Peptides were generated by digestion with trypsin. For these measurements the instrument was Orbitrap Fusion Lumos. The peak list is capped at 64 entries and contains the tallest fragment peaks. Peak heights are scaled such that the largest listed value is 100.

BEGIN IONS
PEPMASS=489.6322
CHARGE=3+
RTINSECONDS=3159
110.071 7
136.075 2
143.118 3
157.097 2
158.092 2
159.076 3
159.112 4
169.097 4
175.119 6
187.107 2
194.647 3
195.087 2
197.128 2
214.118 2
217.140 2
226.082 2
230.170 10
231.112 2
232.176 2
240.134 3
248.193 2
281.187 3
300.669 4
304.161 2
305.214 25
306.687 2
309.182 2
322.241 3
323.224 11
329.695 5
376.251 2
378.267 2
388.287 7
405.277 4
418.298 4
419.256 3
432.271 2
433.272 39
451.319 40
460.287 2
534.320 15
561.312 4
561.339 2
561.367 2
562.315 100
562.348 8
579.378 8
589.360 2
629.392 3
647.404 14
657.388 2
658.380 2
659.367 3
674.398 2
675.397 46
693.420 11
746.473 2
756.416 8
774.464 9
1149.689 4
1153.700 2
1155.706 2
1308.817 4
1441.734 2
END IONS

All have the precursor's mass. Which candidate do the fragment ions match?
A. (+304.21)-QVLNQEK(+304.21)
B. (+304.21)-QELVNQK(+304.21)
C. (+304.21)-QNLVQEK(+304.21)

Answer: B ((+304.21)-QELVNQK(+304.21)). The number of matched b and y ions is 2 for A, 7 for B and 2 for C.

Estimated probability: 99%
Assigned peaks: 214.118 (VN internal); 305.214 (intact tag); 405.277 (a1); 433.272 (b1); 451.319 (y1); 534.320 (a2); 561.367 (y2-H2O); 562.315 (b2); 562.348 (y2-NH3); 579.378 (y2); 647.404 (a3); 657.388 (b3-H2O); 675.397 (b3); 693.420 (y3); 746.473 (a4); 774.464 (b4)